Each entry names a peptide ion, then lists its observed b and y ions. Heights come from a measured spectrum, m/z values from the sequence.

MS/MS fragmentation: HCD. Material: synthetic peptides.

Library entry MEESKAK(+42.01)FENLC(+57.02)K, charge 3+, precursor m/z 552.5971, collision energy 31
147.113 15 y1
261.090 20 b2
307.143 25 y2
390.133 2 b3
534.270 14 y4
590.313 20 y9++
633.829 39 y10++
663.313 10 y5
698.350 72 y11++
762.872 100 y12++
810.381 23 y6
980.487 17 y7
1051.524 29 y8

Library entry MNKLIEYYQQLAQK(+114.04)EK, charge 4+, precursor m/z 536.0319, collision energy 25
147.113 6 y1
246.091 2 b2
259.650 2 y3++
276.155 7 y2
323.680 3 y4++
359.198 7 y5++
365.202 3 b6++
374.186 3 b3
415.740 3 y6++
446.733 5 b7++
479.769 5 y7++
487.270 9 b4
518.293 27 y3
528.265 8 b8++
543.799 8 y8++
552.286 2 y12+++
592.294 24 b9++
600.354 15 b5
625.330 17 y9++
646.352 58 y4
656.324 47 b10++
665.672 3 b15+++
670.693 21 y15+++
706.862 18 y10++
712.866 4 b11++
717.389 100 y5
729.396 15 b6
771.383 12 y11++
827.925 4 y12++
830.473 20 y6
884.467 4 y13++
892.460 12 b7
958.532 7 y7
1055.523 6 b8
1183.582 4 b9

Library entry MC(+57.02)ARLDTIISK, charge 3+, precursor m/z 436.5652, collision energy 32
147.113 38 y1
234.145 98 y2
260.112 2 b4++
292.078 7 b2
347.229 28 y3
374.167 2 b6++
424.691 3 b7++
460.313 5 y4
473.290 4 y8++
508.809 49 y9++
519.217 2 b4
561.361 8 y5
588.824 100 y10++
676.388 3 y6
747.328 8 b6
789.472 2 y7
848.375 14 b7
961.459 10 b8

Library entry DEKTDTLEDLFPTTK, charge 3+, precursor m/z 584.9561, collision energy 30
147.113 5 y1
223.634 3 y4++
245.077 16 b2
248.160 9 y2
297.168 5 y5++
345.651 4 b6++
349.208 6 y3
353.710 1 y6++
373.172 2 b3
402.193 2 b7++
446.261 100 y4
466.714 4 b8++
474.219 6 b4
524.227 8 b9++
589.246 10 b5
593.329 72 y5
690.294 49 b6
706.413 21 y6
754.896 5 y13++
803.378 36 b7
821.440 53 y7
950.483 38 y8
1047.448 34 b9
1063.567 3 y9
1160.532 5 b10

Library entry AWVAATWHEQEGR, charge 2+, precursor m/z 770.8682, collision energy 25
175.119 7 y1
232.140 21 y2
258.124 100 b2
357.192 52 b3
361.183 6 y3
378.175 2 y6++
428.229 27 b4
471.215 2 y7++
489.242 15 y4
499.266 15 b5
521.739 10 y8++
557.257 17 y9++
592.776 49 y10++
600.314 14 b6
618.284 27 y5
642.310 83 y11++
735.350 19 y12++
755.343 63 y6
923.452 10 b8
941.422 54 y7
1042.470 69 y8
1052.495 10 b9
1113.507 56 y9
1180.553 5 b10
1184.544 71 y10
1283.613 32 y11
1309.596 8 b11

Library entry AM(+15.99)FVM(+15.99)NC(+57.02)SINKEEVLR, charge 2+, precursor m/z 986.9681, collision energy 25
175.119 22 y1
219.080 22 b2
288.203 22 y2
366.148 33 b3
387.271 22 y3
465.217 22 b4
516.314 22 y4
612.252 11 b5
645.357 33 y5
754.863 33 y12++
773.452 11 y6
804.398 33 y13++
877.932 100 y14++
887.495 33 y7
1087.611 22 y9
1247.641 22 y10
1361.684 33 y11
1508.720 56 y12

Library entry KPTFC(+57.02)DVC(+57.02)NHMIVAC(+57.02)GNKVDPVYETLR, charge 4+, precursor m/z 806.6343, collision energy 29
175.119 20 y1
226.155 16 b2
288.203 3 y2
389.251 9 y3
439.243 9 y7++
496.756 2 y8++
518.293 3 y4
610.338 3 y10++
630.268 26 b10++
667.359 2 y11++
681.357 16 y5
695.789 23 b11++
744.678 11 b19+++
749.329 14 b6
752.331 20 b12++
775.885 5 y13++
780.425 8 y6
783.020 19 b20+++
801.865 11 b13++
811.404 13 y14++
837.383 10 b14++
848.397 8 b7
860.938 15 y15++
877.478 100 y7
917.480 22 y16++
945.910 4 b16++
966.445 9 y24+++
992.505 51 y8
1000.127 6 y25+++
1002.931 9 b17++
1008.428 4 b8
1032.478 15 y26+++
1051.530 5 y18++
1091.573 22 y9
1122.471 9 b9
1188.567 3 y20++

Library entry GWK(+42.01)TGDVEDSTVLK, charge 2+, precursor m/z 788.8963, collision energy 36
147.113 36 y1
244.108 100 b2
260.197 47 y2
359.265 23 y3
414.214 73 b3
460.313 20 y4
515.261 12 b4
547.345 54 y5
662.372 32 y6
791.415 35 y7
890.483 33 y8
1005.510 13 y9
1062.531 83 y10
1163.579 99 y11
1333.685 19 y12

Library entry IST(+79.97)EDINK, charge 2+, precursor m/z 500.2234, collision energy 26
147.113 9 y1
201.123 33 b2
261.156 15 y2
374.240 12 y3
382.137 4 b3
443.681 9 y7++
489.267 19 y4
618.309 26 y5
626.207 9 b5
739.291 1 b6
799.323 21 y6
886.355 100 y7

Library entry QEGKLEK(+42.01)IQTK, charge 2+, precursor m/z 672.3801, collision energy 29
147.113 22 y1
248.160 65 y2
258.108 31 b2
315.130 3 b3
376.219 35 y3
443.225 3 b4
484.774 11 b8++
489.303 33 y4
515.319 13 y8++
543.830 64 y9++
556.309 9 b5
608.351 18 y10++
659.409 49 y5
685.352 13 b6
788.451 73 y6
855.457 10 b7
901.535 100 y7
968.541 23 b8
1029.630 12 y8
1086.652 66 y9
1096.600 3 b9
1197.647 3 b10

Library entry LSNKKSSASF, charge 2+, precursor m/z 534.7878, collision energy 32
166.086 92 y1
201.123 36 b2
253.118 87 y2
408.732 8 b8++
434.730 29 y8++
452.248 20 b9++
478.246 100 y9++
571.356 8 b5
626.314 36 y6
658.388 9 b6
745.420 8 b7
754.409 23 y7
816.457 33 b8
868.452 37 y8
903.489 17 b9
955.484 32 y9